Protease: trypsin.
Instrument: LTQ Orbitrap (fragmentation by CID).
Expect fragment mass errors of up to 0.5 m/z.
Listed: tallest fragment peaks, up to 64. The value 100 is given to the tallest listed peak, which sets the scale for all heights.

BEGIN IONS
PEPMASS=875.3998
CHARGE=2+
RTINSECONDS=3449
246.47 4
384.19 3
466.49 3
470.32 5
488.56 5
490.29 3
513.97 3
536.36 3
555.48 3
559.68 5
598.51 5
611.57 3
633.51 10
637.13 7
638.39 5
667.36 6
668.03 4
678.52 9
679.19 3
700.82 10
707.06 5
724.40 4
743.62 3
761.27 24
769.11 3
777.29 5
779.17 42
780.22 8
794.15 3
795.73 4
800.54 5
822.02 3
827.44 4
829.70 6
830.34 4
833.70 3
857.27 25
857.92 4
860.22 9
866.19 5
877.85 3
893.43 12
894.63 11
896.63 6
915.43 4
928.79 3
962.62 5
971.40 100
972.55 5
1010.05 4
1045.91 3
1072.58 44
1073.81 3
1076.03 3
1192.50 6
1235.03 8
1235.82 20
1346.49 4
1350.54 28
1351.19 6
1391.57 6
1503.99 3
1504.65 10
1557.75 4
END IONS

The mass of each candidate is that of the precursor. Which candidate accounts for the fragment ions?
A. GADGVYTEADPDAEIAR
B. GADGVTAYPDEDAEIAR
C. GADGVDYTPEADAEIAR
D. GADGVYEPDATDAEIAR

Option C: GADGVDYTPEADAEIAR.

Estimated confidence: 99%
Annotation: y4-H2O = 470.32, b7 = 678.52, b8-H2O = 761.27, b8 = 779.17, b8 13C = 780.22, y8-NH3 = 857.27, y9 = 971.40, y9 13C = 972.55, y10 = 1072.58, y11 = 1235.82, y12 = 1350.54, b14 = 1391.57, b15 = 1504.65, b16-H2O = 1557.75